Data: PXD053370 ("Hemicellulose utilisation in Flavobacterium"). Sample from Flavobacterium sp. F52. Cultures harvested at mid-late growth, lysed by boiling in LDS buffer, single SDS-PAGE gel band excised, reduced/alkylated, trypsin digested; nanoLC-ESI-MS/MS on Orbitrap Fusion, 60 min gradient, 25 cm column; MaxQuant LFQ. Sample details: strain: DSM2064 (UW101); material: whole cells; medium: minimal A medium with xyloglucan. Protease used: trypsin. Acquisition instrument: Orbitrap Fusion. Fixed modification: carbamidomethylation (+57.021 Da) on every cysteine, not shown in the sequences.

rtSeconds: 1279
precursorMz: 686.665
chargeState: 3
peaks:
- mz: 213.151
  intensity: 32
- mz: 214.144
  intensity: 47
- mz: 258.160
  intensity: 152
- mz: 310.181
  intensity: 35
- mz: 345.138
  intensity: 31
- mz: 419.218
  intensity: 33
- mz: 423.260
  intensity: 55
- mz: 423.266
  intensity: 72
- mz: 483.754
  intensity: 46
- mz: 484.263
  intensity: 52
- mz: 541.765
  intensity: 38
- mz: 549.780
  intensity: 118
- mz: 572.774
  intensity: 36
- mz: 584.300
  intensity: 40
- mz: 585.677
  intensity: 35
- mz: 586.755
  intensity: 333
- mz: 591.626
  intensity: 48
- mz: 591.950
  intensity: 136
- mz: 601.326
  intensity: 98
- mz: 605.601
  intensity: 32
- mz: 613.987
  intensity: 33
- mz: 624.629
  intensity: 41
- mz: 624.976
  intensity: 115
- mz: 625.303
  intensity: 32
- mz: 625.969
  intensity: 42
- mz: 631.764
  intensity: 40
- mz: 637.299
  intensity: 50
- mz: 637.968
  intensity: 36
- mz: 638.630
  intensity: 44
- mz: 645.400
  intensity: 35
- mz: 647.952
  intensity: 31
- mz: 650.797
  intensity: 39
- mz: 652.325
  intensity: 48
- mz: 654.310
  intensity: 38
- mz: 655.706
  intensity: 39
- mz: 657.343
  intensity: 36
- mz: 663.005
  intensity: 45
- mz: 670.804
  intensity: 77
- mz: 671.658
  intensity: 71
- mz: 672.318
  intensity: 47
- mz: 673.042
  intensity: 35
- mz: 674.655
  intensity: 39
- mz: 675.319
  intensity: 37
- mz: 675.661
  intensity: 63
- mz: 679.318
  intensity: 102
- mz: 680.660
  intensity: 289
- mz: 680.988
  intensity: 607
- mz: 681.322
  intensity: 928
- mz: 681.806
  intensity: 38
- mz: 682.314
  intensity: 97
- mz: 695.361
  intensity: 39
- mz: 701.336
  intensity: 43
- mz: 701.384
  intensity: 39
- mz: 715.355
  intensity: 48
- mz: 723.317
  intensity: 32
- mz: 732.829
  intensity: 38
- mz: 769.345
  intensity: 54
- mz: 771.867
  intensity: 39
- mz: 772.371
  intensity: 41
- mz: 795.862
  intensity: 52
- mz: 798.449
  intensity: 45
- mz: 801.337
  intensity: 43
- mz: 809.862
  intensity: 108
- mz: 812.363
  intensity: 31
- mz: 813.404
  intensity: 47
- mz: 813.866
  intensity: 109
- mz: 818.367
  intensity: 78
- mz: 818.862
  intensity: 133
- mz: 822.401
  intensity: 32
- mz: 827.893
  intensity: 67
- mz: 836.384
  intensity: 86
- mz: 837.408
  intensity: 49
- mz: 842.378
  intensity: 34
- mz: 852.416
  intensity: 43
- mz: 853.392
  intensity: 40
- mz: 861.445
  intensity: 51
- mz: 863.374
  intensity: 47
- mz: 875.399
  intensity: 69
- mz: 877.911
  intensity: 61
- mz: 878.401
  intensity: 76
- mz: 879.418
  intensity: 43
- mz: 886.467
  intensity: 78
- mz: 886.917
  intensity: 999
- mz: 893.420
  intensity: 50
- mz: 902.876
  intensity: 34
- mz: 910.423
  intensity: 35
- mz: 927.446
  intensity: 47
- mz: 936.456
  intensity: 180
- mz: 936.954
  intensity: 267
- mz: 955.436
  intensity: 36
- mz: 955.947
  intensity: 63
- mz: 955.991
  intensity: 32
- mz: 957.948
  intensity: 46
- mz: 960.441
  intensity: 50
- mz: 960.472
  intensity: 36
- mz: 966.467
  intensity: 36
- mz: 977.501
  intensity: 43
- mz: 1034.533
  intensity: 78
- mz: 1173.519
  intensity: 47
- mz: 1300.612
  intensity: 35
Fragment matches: 310.18 = y2 +YK; 423.26 = y3 +I; 960.44 = y8; 586.76 = y10^2+ +PD; 1300.61 = y11 +K; 650.80 = y11^2+; 771.87 = y13^2+ +NK; 836.38 = y14^2+ +E; 886.92 = y15^2+ +T; 936.46 = y16^2+ +V; 886.47 = b7; 549.78 = b9^2+ +PD; 679.32 = b12^2+ +GSD; 818.37 = b14^2+ +YD; 827.89 = y14-NH3^2+; 877.91 = y15-H2O^2+; 878.40 = y15-NH3^2+; 927.45 = y16-H2O^2+; 483.75 = b8-NH3^2+; 670.80 = b12-NH3^2+; 809.86 = b14-NH3^2+; 258.16 = a2; 680.66 = parent-H2O^3+; 680.99 = parent-NH3^3+; 345.14 = internal TEN; 681.32 = parent-NH3^3+ M+1; 772.37 = y13^2+ M+1; 818.86 = b14^2+ M+1; 936.95 = y16^2+ M+1
Proposed sequence: WVTENKKPDGSDYDIYK
Confidence: very high, 99%
Modifications: none
Formula: C93H136N22O31
Intensity explained: 60%
Residues whose order the peaks leave open: N5-K6, P8-D9, G10-D12, Y13-D14, Y16-K17